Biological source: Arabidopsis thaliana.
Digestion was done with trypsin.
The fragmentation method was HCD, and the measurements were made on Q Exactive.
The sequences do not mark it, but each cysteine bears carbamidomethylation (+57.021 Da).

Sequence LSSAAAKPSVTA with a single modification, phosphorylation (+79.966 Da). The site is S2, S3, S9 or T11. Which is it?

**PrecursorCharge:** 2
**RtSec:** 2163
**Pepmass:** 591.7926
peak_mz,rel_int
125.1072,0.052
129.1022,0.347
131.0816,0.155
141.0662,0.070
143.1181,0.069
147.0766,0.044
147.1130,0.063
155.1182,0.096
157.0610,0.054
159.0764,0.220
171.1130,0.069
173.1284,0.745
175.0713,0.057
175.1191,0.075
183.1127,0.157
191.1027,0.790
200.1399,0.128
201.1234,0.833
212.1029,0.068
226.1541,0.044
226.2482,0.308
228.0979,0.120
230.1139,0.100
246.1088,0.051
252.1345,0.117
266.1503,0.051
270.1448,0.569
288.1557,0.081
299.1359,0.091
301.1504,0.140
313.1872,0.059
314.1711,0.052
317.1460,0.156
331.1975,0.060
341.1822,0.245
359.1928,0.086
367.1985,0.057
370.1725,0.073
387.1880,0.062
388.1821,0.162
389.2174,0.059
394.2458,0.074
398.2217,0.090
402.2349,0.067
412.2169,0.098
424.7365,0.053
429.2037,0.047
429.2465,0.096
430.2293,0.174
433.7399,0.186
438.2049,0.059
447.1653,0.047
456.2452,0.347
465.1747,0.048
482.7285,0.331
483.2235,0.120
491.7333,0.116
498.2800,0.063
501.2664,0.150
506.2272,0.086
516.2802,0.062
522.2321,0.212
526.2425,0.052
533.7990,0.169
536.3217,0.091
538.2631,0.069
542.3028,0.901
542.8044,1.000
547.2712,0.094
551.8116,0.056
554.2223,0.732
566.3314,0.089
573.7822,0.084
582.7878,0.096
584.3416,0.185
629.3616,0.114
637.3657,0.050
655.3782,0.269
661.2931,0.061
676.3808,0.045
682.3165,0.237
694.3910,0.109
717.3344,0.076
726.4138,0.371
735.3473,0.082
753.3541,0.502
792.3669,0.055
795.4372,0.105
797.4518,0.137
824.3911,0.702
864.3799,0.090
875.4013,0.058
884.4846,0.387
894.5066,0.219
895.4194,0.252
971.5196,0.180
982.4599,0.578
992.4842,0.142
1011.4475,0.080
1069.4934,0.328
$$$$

Answer: S9 (LSSAAAKPS(+79.97)VTA). The evidence from y2 at 191.1027 and b10 at 992.4842 fits S9 and not T11. Placement on S9 fits y5 at 554.2223, y7 at 753.3541 and y8 at 824.3911; placement on S3 does not. b2 at 201.1234, y5 at 554.2223 and y8 at 824.3911: consistent with S9, not with S2.

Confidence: 99%
Explained peaks:
  191.1027 y2
  554.2223 y5
  682.3165 y6
  753.3541 y7
  824.3911 y8
  982.4599 y10
  491.7333 y10 2+
  1069.4934 y11
  201.1234 b2
  288.1557 b3
  359.1928 b4
  430.2293 b5
  501.2664 b6
  629.3616 b7
  726.4138 b8
  992.4842 b10
  547.2712 b11 2+
  456.2452 y5-H3PO4
  584.3416 y6-H3PO4
  655.3782 y7-H3PO4
  735.3473 y7-H2O
  797.4518 y9-H3PO4
  884.4846 y10-H3PO4
  482.7285 y10-H2O 2+
  483.2235 y10-NH3 2+
  971.5196 y11-H3PO4
  526.2425 y11-H2O 2+
  183.1127 b2-H2O
  270.1448 b3-H2O
  341.1822 b4-H2O
  412.2169 b5-H2O
  795.4372 b9-H3PO4
  875.4013 b9-H2O
  398.2217 b9-H3PO4 2+
  438.2049 b9-H2O 2+
  894.5066 b10-H3PO4
  498.2800 b11-H3PO4 2+
  538.2631 b11-H2O 2+
  173.1284 a2
  331.1975 a4
  402.2349 a5
  542.8044 precursor-H3PO4 2+
  582.7878 precursor-H2O 2+
  131.0816 internal-SA-CO
  141.0662 internal-SA-H2O
  147.0766 internal-SS-CO
  157.0610 internal-SS-H2O
  159.0764 internal-SA
  175.0713 internal-SS
  200.1399 internal-AK
  212.1029 internal-SAA-H2O
  226.1541 internal-KP
  228.0979 internal-SSA-H2O
  230.1139 internal-SAA
  246.1088 internal-SSA
  301.1504 internal-SAAA
  317.1460 internal-SSAA
  465.1747 internal-PS(+79.97)VT